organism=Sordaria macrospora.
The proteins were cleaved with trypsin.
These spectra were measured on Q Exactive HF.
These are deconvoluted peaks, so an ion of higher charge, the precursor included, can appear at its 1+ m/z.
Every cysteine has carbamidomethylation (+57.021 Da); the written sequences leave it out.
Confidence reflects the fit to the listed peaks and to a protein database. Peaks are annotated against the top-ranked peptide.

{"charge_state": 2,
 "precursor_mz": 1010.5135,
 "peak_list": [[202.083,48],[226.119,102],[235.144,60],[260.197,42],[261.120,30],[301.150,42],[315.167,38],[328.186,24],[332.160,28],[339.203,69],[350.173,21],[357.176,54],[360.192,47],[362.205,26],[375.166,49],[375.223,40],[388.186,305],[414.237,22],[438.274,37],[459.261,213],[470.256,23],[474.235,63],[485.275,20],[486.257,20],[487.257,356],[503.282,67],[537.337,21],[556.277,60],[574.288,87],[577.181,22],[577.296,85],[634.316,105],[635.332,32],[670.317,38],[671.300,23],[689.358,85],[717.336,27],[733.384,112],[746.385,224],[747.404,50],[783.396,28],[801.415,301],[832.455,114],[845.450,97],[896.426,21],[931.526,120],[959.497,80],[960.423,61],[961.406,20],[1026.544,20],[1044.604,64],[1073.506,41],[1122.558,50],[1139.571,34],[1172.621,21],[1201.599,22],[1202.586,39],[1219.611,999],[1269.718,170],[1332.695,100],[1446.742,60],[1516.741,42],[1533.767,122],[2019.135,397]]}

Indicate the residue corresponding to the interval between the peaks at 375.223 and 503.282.
Subtraction gives 128.059, which matches the residue mass of glutamine (Q) (128.059).

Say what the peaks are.
y2 (260.197), y3 (375.223), y4 (503.282), y5 (689.358), y6 (746.385), y7 (845.450), y8 (959.497), y9 (1122.558), y10 (1219.611), y11 (1332.695), y12 (1446.742), y13 (1533.767), b3 (388.186), b4 (487.257), b5 (574.288), b7 (801.415), y4-H2O (485.275), y4-NH3 (486.257), y10-H2O (1201.599), y10-NH3 (1202.586), y13-NH3 (1516.741), b5-H2O (556.277), b6-H2O (670.317), b6-NH3 (671.300), b7-H2O (783.396), a3 (360.192), a4 (459.261), internal-SN (202.083), internal-VSN (301.150), internal-SNL (315.167), internal-YVS-H2O (332.160), internal-YVS (350.173), internal-QDL (357.176), internal-PYN (375.166), internal-VSNL (414.237), internal-PYNV (474.235), internal-PYNVGW (717.336)

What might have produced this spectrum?
(pyro)-QIYVSNLPYNVGWQDLK 99%

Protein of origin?
RRM domain-containing protein (SMACR_08294, A0A8S8ZQ09), residues 172 to 188.

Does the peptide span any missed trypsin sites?
No, none.

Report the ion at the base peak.
The peak at m/z 1219.611 is the ion y10, which here means the last 10 residues (PYNVGWQDLK), charge 1+.

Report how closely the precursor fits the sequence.
We calculate m/z 1010.5124, so the error is +1.1 ppm.